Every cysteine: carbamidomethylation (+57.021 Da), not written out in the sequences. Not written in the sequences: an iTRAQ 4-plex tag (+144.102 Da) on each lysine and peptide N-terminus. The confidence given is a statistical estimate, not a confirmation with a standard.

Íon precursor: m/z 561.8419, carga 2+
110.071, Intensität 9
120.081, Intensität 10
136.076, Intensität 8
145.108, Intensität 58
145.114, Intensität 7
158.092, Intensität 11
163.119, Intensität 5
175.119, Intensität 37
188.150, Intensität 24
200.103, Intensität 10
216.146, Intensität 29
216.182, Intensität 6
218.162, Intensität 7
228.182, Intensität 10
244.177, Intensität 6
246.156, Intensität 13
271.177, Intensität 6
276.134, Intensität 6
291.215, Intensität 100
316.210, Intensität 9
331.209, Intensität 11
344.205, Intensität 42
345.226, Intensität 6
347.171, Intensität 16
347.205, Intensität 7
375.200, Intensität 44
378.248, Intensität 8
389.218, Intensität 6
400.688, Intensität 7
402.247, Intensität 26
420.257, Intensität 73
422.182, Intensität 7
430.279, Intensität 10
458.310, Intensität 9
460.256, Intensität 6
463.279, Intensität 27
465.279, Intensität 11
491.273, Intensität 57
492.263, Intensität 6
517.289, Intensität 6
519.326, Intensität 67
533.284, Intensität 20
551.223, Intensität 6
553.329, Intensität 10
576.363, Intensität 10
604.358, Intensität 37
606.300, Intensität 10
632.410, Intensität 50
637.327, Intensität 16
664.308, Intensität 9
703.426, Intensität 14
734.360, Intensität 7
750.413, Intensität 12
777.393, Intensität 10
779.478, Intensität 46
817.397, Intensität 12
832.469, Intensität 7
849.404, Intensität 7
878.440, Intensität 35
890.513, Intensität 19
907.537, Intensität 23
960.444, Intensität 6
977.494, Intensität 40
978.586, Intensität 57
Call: AQFLVEK
Probability: 99%
Close rivals: nothing close
Precursor error: +0.4 ppm
Organism: Mus musculus
Precursor neutral mass: 1121.669 Da
Explained peaks: 291.215 y1; 420.257 y2; 519.326 y3; 145.108 whole tag; 491.273 b3; 632.410 y4; 779.478 y5; 344.205 b2; 604.358 b4; 216.146 b1; 463.279 a3; 402.247 y2-18; 188.150 a1; 907.537 y6; 890.513 y6-17; 703.426 b5; 553.329 prec-17^2; 576.363 a4; 120.081 imm. F; 316.210 a2; 832.469 b6; 389.218 internal QFL; 276.134 internal QF

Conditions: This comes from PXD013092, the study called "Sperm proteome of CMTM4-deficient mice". The origin of the sample is Mus musculus. Recorded for this sample: material: sperm; itraq mix: Cmtm4 knockout and wild type. Proteolytic enzyme: trypsin. Instrument: Q Exactive.